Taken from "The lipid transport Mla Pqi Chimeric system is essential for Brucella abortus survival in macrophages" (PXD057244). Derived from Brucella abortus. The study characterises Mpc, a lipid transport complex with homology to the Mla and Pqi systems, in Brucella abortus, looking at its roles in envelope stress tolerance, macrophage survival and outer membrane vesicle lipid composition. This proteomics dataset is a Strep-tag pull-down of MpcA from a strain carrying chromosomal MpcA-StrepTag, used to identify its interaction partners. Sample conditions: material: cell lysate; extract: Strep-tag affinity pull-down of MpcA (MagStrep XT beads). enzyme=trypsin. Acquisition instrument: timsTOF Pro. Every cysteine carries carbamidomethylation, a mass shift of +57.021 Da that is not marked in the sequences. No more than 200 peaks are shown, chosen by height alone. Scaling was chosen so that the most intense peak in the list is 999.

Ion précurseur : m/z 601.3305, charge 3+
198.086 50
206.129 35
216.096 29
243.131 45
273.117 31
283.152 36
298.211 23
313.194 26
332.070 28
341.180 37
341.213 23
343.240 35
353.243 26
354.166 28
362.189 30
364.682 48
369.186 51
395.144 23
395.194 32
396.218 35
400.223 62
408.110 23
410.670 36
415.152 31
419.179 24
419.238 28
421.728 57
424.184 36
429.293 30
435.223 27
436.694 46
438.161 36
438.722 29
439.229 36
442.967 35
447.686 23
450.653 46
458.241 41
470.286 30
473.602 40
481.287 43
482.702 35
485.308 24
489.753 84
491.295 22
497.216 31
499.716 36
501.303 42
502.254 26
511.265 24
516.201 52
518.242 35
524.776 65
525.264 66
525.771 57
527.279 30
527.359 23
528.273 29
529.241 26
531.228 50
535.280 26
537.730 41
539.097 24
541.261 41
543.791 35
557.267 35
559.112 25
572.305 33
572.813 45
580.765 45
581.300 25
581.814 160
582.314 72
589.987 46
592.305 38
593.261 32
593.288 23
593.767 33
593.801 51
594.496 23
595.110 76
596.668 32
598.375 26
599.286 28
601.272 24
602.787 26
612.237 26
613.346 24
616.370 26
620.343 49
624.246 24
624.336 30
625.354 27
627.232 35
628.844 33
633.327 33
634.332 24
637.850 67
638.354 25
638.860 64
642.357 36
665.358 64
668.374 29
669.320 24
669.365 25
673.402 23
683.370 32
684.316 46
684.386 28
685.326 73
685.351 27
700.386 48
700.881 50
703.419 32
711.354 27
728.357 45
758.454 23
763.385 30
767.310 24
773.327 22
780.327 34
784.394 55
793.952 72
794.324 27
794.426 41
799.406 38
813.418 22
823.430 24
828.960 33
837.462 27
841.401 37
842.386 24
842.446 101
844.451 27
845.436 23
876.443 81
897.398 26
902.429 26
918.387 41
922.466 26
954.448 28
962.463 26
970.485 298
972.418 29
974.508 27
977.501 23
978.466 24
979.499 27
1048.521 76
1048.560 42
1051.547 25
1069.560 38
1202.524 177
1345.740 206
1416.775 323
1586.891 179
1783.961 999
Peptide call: QSGLAALIATHNHELAR (strong)
Mods: none
Elemental formula: C77H128N26O24
Calculated mass: 1800.9595 Da
Error: +5.6 ppm
Explained intensity: 20%
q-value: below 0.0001
From protein: Lipoprotein-releasing system ATP-binding protein LolD (lolD, Q57DS9)
Order not fixed by the main ion series: H11-R17
Peak identities: y13 (1416.775); y12 (1345.740); y15 (1586.891); y7 (876.443); y9 (1048.521); y15++ (793.952); y11++ (637.850); y9++ (524.776); b2-H2O (198.086); y13-NH3++ (700.386); b5-H2O (439.229); y10-H2O++ (572.305); y11-H2O++ (628.844); y16-NH3++ (828.960); b3 (273.117); b7-NH3 (624.336); b2 (216.096); y7++ (438.722); b6 (528.273); y16++ (837.462); y10++ (581.300); y11++ M+1 (638.354); internal-ALI (298.211); y8 (977.501)